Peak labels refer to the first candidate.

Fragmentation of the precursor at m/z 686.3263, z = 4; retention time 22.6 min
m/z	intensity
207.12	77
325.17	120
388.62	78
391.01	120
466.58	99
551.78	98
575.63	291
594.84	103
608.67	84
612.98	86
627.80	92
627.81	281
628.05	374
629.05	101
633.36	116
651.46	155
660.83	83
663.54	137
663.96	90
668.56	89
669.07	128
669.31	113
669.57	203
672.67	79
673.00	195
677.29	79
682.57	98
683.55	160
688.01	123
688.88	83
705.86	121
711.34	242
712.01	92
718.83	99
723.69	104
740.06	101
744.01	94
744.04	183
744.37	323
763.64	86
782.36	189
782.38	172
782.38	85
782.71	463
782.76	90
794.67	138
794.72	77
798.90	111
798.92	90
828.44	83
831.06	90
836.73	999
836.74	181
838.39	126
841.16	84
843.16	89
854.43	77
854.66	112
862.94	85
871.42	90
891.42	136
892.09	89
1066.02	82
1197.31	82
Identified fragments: 705.86 (y11++) | 672.67 (y16+++) | 1066.02 (y17++) | 744.04 (y18+++) | 782.38 (y19+++) | 836.73 (y20+++) | 668.56 (y21++++) | 782.71 (y19+++ isotope)
Call: AYYDVDYEKNAKGSNYWRNRVM
How sure: high
Chemical formula: C122H176N34O37S | Theoretical neutral mass: 2741.2656 Da | Mass error: +3.8 ppm | Matched intensity: 24% | Backbone bonds with an ion: 7 of 21 | Protein match: Protein disulfide-isomerase A3 (Pdia3, P27773) | Protein's organism: Mus musculus | Precursor neutral mass: 2741.276 Da | Order taken from the database: Y7-A11, K12-M22

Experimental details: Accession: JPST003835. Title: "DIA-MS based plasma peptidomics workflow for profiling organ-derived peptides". The biological material was derived from Mus musculus. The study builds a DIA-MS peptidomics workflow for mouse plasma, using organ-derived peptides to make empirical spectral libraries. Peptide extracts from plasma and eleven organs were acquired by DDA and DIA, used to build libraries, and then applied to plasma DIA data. Experimental condition: material: liver; extract: endogenous peptide extract. No protease was added before measurement. Which instrument? timsTOF HT.